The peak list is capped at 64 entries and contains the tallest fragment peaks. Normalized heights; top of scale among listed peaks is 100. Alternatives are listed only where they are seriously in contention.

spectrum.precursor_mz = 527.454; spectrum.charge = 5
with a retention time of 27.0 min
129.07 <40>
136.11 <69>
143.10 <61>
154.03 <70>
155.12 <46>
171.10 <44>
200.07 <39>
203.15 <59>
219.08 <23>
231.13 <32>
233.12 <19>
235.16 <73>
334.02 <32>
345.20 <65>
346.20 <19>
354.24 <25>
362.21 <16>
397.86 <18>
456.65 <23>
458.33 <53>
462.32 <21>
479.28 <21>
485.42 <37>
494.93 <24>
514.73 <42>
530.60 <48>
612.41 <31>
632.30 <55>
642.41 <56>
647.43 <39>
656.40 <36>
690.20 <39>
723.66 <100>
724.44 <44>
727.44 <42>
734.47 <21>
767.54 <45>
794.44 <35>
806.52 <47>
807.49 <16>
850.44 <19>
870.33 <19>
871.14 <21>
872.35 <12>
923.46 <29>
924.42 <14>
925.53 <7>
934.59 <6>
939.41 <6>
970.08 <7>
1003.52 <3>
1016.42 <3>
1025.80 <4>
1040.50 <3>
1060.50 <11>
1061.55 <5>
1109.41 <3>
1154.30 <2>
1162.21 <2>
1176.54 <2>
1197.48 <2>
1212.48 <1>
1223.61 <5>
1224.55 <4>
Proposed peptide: SM[Oxidation]VMTEAQKESTAYHEAGHAIIGR, 65% or SMVM[Oxidation]TEAQKESTAYHEAGHAIIGR, 35%
The fragments leave the site open.
Fragment annotation for the first candidate:
immonium Y: 136.11
b4^2: 233.12
b2: 235.16
b3 or y6^2: 334.02
y3: 345.20
y7^2: 362.21
y8^2: 397.86
y4: 458.33
y9^2: 462.32
y14^3: 494.93
y11^2: 612.41
y19^3: 690.20
y21^3: 767.54
y8: 794.44
y15^2: 806.52
y16^2: 870.33
y9: 923.46
y9 13C: 924.42
y17^2: 934.59
y18^2: 970.08
y10: 1060.50
y10 13C: 1061.55
y11: 1223.61
y11 13C: 1224.55

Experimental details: Enzyme: trypsin. Fragmentation: HCD; instrument: Orbitrap Fusion. Expect fragment mass errors of up to 0.5 m/z.